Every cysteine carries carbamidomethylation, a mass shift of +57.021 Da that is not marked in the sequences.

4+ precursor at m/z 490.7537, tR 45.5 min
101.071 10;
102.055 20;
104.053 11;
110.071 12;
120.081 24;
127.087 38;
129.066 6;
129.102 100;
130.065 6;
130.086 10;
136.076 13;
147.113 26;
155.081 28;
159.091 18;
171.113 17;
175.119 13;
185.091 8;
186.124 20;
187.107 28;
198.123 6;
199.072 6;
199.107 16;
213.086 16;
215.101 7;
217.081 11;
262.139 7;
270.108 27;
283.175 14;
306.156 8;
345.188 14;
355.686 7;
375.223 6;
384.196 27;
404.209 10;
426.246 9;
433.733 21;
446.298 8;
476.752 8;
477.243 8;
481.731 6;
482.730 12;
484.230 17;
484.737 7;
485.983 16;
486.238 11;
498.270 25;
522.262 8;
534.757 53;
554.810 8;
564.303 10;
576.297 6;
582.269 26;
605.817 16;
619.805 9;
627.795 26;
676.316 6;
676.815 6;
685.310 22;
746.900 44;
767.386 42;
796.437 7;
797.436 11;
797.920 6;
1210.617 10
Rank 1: GPDPTPGKPMSVGQHVIDK (confidence 99%)
PTMs: none
Chemical formula: C85H138N24O27S
Monoisotopic mass: 1958.9884 Da
Intensity explained: 39%
Backbone bonds with an ion: 8 of 18
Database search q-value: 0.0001
Fragment ions: 147.113 = y1, 262.139 = y2, 375.223 = y3, 796.437 = y7, 1210.617 = y11, 605.817 = y11^2+, 404.209 = y11^3+, 746.900 = y14^2+, 498.270 = y14^3+, 564.303 = y16^3+, 155.081 = b2, 270.108 = b3, 129.102 = y1-18, 130.086 = y1-17, 127.087 = a2, 283.175 = internal PGK, 101.071 = imm. Q, 104.053 = imm. M, 110.071 = imm. H

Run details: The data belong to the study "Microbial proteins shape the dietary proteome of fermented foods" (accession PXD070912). Proteins were subjected to digestion with trypsin. Recorded with HCD fragmentation (instrument: Orbitrap Exploris 480).